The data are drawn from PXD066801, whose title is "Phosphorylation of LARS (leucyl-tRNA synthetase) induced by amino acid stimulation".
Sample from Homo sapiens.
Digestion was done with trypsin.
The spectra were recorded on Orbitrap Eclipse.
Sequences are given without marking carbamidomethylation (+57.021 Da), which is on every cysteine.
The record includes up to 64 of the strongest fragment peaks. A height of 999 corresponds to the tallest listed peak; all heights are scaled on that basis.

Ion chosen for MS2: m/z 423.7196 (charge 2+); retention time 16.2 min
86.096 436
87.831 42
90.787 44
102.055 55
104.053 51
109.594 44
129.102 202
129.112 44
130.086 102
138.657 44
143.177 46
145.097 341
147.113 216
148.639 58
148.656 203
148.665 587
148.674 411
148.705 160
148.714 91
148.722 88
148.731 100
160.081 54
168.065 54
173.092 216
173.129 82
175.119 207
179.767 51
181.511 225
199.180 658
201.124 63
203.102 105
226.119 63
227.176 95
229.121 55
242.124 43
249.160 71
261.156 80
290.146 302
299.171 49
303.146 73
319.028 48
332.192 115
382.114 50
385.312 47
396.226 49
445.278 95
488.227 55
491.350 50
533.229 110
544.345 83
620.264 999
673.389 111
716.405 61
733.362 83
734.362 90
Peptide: LLDNTDR (prob. 80%)
Fragment ions:
86.096	imm(L/I)
129.112	imm(R)
175.119	y1
199.180	a2
227.176	b2
290.146	y2
620.264	y5
Likely co-fragmented peptide: TAEVLANK [z=2] - y1 147.113, b2 173.092, y2 261.156, y3 332.192, y4 445.278, y5 544.345, y6 673.389